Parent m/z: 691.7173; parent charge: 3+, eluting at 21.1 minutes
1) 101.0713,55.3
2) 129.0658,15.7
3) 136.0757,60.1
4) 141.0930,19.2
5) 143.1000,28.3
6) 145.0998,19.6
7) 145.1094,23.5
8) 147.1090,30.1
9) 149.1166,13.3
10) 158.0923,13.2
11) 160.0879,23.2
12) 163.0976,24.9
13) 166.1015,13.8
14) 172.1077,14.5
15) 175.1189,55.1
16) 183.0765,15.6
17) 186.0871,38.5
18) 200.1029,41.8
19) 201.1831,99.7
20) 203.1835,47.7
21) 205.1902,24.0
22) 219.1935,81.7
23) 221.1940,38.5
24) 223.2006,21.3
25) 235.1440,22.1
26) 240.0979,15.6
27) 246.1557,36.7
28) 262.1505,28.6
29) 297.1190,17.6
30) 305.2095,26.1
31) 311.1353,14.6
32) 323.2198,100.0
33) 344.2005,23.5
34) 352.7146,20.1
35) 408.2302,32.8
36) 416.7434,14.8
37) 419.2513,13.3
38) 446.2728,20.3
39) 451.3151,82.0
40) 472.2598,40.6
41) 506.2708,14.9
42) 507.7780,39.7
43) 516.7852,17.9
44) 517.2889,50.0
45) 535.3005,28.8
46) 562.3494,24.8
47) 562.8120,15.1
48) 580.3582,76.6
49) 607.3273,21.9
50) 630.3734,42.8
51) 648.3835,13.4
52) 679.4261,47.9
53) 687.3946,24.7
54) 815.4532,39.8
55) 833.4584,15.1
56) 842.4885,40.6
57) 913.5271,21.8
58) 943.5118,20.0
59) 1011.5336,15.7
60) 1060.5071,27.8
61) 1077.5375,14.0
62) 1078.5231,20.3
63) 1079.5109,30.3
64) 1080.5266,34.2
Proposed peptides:
- [+304.2054]-TELGQQAQAYVEK[+304.2054] (0.80)
- [+304.2054]-ETLGQQAQAYVEK[+304.2054] (0.20)
Two adjacent residues could be the other way round.
Observed mass: 2072.130 Da
Fragment matches (best match): imm Q (101.0713), imm Y (136.0757), intact tag (305.2095), y_1 (451.3151), b_2-H2O (517.2889), b_2 (535.3005), y_2-H2O (562.3494), y_2 (580.3582), b_3-H2O (630.3734), b_3 (648.3835), y_3 (679.4261), b_4-H2O (687.3946), b_5-H2O (815.4532), b_5 (833.4584), y_4 (842.4885), y_5 (913.5271), b_6-H2O (943.5118)

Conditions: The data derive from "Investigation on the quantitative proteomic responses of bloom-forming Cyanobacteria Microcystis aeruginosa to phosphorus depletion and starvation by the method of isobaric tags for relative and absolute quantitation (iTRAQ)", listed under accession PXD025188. The sample was prepared from Microcystis aeruginosa. Cells ground in liquid nitrogen, TCA/acetone precipitation, SDT lysis, FASP trypsin digestion, 8-plex iTRAQ labelling, pooled, SCX fractionation into 15 fractions, C18 nanoLC-MS/MS (60 min) on Q Exactive, positive mode, top-10 HCD. Conditions of this sample: strain: FACHB-905; material: cells; medium: BG-11 with varied phosphorus; time: 7 days; mixed conditions: phosphorus 5.4 mg/L (2 replicates), 0.054 mg/L (3 replicates), 0 mg/L (3 replicates); fraction: SCX fraction 5. Protease: trypsin. The peptide ions were fragmented by HCD; the mass spectrometer was Q Exactive HF.